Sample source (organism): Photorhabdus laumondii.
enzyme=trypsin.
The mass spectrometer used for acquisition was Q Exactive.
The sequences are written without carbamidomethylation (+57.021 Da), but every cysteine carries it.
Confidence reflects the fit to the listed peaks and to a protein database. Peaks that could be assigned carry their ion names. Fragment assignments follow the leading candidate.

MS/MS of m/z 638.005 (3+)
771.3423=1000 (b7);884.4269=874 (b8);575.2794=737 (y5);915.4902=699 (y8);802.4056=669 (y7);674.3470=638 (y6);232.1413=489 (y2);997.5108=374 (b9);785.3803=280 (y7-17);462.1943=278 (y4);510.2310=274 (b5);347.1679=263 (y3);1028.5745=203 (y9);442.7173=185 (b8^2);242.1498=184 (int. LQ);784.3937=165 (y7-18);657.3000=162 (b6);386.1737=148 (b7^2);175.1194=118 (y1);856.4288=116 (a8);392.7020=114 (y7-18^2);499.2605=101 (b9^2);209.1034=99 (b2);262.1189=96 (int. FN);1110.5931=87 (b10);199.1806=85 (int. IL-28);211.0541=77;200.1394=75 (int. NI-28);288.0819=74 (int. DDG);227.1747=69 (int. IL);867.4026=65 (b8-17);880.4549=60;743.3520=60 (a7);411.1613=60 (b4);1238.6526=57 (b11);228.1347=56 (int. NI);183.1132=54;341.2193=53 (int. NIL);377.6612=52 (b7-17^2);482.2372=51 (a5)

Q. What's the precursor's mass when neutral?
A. Using (m/z − 1.00728) × 3, the mass is 1910.993 Da.

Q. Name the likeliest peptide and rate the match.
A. AHSDVFNILLQVLDDGR (99%)